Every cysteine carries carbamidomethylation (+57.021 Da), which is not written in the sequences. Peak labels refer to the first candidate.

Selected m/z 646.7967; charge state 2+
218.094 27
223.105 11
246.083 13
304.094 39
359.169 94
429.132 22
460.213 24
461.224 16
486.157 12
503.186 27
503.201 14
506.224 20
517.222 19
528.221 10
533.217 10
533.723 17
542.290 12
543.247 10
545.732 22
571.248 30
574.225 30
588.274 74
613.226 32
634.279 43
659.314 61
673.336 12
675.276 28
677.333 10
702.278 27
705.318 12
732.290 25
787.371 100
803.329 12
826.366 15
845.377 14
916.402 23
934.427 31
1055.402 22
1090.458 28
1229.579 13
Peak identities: 787.371 -> b8 | 359.169 -> b3 | 588.274 -> b6 | 659.314 -> b7 | 634.279 -> y6 | 304.094 -> int MDG | 934.427 -> y10 | 571.248 -> b6-17 | 1090.458 -> b11 | 218.094 -> a2 | 460.213 -> b4 | 916.402 -> y10-18 | 506.224 -> y5 | 705.318 -> y7
Peptide candidates:
- NMITGAAQMDGAI - 0.99
Mass error: -8.7 ppm; Share of listed intensity explained: 57%; Bond coverage: 6 of 12; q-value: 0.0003; Source protein: Elongation factor Tu (tufA, P0A6N3); Precursor neutral mass: 1291.579 Da; Stretches of unproven order: N1-I3, G5-A6, M9-G11, A12-I13

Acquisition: Protein cleavage by trypsin.